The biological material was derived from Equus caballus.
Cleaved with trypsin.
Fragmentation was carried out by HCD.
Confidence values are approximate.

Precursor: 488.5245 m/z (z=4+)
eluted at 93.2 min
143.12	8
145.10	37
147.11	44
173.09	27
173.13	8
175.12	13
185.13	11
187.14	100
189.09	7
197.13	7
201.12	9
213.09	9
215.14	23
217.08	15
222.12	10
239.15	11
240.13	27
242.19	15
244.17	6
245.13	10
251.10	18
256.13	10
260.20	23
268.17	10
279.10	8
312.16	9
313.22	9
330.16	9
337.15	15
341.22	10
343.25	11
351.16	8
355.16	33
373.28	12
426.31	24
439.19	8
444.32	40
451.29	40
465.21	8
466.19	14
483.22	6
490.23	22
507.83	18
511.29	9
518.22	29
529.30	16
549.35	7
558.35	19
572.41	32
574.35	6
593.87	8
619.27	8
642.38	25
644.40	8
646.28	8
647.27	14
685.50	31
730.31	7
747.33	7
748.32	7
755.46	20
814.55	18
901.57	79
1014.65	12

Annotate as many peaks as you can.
[(147.11, "y1"), (260.20, "y2"), (373.28, "y3"), (187.14, "y3²⁺"), (444.32, "y4"), (572.41, "y5"), (685.50, "y6"), (343.25, "y6²⁺"), (814.55, "y7"), (901.57, "y8"), (451.29, "y8²⁺"), (1014.65, "y9"), (507.83, "y9²⁺"), (558.35, "y10²⁺"), (593.87, "y11²⁺"), (644.40, "y12²⁺"), (242.19, "y2-H2O"), (426.31, "y4-H2O"), (549.35, "y10-H2O²⁺"), (239.15, "b2-H2O"), (240.13, "b2-NH3"), (355.16, "b3-NH3"), (518.22, "b4-NH3"), (646.28, "b5-H2O"), (647.27, "b5-NH3"), (747.33, "b6-H2O"), (145.10, "internal TA-CO"), (173.09, "internal TA"), (173.13, "internal LS-CO"), (185.13, "internal AL"), (189.09, "internal SE-CO"), (197.13, "internal TL-H2O"), (201.12, "internal LS"), (215.14, "internal TL"), (217.08, "internal SE"), (251.10, "internal DY-CO"), (279.10, "internal DY"), (312.16, "internal LSE-H2O"), (313.22, "internal IKA"), (330.16, "internal LSE")]

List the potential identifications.
QKDYETATLSEIKALLK
Est. probability: 99%

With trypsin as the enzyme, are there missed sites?
Yes, 2: after K2 and K13.

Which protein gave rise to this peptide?
Actinin alpha 1 (ACTN1, A0A3Q2I0A5), residues 419 to 435.

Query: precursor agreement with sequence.
Compared with the calculated m/z (488.5241), the error amounts to +0.8 ppm.

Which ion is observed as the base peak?
You are looking at y3²⁺ at m/z 187.14, which corresponds to the last 3 residues (LLK), charge 2+.